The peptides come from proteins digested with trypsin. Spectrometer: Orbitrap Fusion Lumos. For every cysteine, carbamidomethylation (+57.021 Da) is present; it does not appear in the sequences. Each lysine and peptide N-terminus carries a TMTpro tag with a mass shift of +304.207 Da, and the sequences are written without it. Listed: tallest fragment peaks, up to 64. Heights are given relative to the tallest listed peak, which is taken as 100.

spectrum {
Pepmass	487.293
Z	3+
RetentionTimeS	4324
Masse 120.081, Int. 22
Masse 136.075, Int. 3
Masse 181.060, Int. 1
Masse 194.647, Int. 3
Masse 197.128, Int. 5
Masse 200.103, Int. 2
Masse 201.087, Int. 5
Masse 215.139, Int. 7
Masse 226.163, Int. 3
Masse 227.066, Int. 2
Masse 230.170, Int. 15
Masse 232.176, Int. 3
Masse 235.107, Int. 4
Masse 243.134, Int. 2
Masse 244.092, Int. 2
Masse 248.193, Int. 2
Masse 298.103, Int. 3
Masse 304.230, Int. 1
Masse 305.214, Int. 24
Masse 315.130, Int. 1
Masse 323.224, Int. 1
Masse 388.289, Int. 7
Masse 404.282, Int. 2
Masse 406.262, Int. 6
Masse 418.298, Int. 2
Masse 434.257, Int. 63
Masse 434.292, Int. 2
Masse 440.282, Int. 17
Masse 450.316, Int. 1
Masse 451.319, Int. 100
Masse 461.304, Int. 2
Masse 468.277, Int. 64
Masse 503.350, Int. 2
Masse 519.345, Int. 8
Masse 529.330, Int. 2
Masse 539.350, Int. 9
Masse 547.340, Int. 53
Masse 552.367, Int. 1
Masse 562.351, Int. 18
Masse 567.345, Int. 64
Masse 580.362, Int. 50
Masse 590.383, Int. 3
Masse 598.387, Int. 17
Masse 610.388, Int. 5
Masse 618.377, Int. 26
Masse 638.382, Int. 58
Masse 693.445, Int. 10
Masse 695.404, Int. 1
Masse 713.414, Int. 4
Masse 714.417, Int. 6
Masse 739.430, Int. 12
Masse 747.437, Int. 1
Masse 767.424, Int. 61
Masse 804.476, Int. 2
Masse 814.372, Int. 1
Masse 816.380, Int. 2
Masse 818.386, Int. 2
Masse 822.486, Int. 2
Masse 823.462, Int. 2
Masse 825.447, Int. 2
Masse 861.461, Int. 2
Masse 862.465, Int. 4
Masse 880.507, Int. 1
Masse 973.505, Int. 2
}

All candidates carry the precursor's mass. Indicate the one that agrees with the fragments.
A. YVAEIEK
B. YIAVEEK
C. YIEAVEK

A, that is, YVAEIEK. b and y ions that find a matching peak: 10 for A, 5 for B and 5 for C.

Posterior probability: 0.99
Peak assignments:
451.319  y(1)
226.163  y(1)++
580.362  y(2)
693.445  y(3)
822.486  y(4)
468.277  b(1)
567.345  b(2)
638.382  b(3)
767.424  b(4)
880.507  b(5)
434.292  y(1)-NH3
562.351  y(2)-H2O
804.476  y(4)-H2O
440.282  a(1)
539.350  a(2)
610.388  a(3)
739.430  a(4)
201.087  internal-AE
215.139  internal-EI-CO
243.134  internal-EI
136.075  Imm-Y
305.214  whole tag